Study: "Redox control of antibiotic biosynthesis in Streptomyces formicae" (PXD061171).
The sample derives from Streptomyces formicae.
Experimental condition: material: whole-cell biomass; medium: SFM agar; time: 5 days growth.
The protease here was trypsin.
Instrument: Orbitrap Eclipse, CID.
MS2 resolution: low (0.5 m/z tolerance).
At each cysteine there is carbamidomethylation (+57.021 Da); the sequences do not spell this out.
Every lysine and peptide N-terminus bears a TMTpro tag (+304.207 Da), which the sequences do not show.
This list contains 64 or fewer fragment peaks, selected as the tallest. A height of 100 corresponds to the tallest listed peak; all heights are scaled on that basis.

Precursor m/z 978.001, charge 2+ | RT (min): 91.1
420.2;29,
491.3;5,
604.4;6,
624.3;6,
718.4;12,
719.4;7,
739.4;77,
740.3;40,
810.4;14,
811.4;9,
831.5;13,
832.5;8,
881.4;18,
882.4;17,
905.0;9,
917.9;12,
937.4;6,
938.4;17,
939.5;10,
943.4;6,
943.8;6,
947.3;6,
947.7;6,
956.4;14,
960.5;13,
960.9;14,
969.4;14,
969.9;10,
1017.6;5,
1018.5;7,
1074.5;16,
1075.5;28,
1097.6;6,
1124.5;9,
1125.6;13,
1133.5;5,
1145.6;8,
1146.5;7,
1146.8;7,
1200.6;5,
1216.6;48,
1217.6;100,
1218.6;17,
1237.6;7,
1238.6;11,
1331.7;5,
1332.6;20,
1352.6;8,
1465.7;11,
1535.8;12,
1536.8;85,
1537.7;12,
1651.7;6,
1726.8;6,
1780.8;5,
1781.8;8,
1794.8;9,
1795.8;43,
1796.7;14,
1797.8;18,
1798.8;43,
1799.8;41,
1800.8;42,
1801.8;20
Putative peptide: DGFDAAGWLNLTNTR
Conf.: 99%
Modified residues: only the fixed ones
Molecular formula: C80[13C]7H132N22[15N]2O27
Calculated mass: 1953.9869 Da
Bonds covered: 11 of 14
Protein match: Putative secreted protein (KY5_4328c, A0A291QCW4)
Stretches of unproven order: G2-F3, T12-T14
Assigned peaks:
420.2;29 = b1,
491.3;5 = y4,
604.4;6 = y5,
624.3;6 = b3,
718.4;12 = y6,
719.4;7 = y6 isotope,
739.4;77 = b4,
740.3;40 = b4 isotope,
810.4;14 = b5,
811.4;9 = b5 isotope,
831.5;13 = y7,
832.5;8 = y7 isotope,
881.4;18 = b6,
882.4;17 = unknown,
905.0;9 = unknown,
917.9;12 = unknown,
937.4;6 = unknown,
938.4;17 = b7,
939.5;10 = b7 isotope,
943.4;6 = unknown,
943.8;6 = unknown,
947.3;6 = unknown,
947.7;6 = unknown,
956.4;14 = unknown,
960.5;13 = unknown,
960.9;14 = unknown,
969.4;14 = unknown,
969.9;10 = prec-NH3++,
1017.6;5 = y8,
1018.5;7 = unknown,
1074.5;16 = y9,
1075.5;28 = unknown,
1097.6;6 = unknown,
1124.5;9 = b8,
1125.6;13 = unknown,
1133.5;5 = unknown,
1145.6;8 = y10,
1146.5;7 = y10 isotope,
1146.8;7 = unknown,
1200.6;5 = unknown,
1216.6;48 = y11,
1217.6;100 = unknown,
1218.6;17 = unknown,
1237.6;7 = b9,
1238.6;11 = unknown,
1331.7;5 = y12,
1332.6;20 = unknown,
1352.6;8 = unknown,
1465.7;11 = unknown,
1535.8;12 = y14,
1536.8;85 = unknown,
1537.7;12 = unknown,
1651.7;6 = unknown,
1726.8;6 = unknown,
1780.8;5 = b14,
1781.8;8 = unknown,
1794.8;9 = unknown,
1795.8;43 = unknown,
1796.7;14 = unknown,
1797.8;18 = unknown,
1798.8;43 = unknown,
1799.8;41 = unknown,
1800.8;42 = unknown,
1801.8;20 = unknown